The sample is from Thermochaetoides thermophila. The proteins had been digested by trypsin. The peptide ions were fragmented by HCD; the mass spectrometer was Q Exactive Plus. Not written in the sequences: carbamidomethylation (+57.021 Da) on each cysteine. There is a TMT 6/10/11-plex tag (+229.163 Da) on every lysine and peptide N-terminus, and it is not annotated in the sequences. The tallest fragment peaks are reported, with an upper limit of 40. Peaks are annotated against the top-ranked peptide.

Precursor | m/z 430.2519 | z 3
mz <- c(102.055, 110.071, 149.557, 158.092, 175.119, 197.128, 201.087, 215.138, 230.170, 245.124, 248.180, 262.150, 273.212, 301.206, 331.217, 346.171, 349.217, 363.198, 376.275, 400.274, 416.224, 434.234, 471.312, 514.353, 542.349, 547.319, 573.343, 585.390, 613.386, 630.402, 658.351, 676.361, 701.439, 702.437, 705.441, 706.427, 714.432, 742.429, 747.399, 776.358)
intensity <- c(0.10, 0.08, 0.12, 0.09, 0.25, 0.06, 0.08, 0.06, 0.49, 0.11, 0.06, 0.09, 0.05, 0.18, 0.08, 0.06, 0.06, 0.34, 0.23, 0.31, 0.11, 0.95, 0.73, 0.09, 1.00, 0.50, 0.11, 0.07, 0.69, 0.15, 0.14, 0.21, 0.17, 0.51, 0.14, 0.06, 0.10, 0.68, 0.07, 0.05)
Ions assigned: {"y1 +R": 175.119, "y2 +S": 262.150, "y3 +T": 363.198, "y4 +A": 434.234, "y5 +I": 547.319, "y6 +E": 676.361, "y7 +A": 747.399, "b1 +A": 301.206, "b2 +V": 400.274, "b3 +A": 471.312, "b4 +A": 542.349, "b5 +A": 613.386, "b6 +E": 742.429, "y1-17": 158.092, "y2-17": 245.124, "y3-17": 346.171, "y4-18": 416.224, "y6-18": 658.351, "a1": 273.212, "a4": 514.353, "a5": 585.390, "a6": 714.432, "int AE": 201.087, "imm E": 102.055, "cleaved tag": 230.170}
First choice: AVAAAEIATSR (secure)
PTMs: only the fixed ones
Elemental formula: C52[13C]4H98N15[15N]O18
Mass error: -0.8 ppm
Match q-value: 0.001
Protein match: Putative regulator of chromosome condensation protein (CTHT_0044600, G0S954)
Residues: 60-70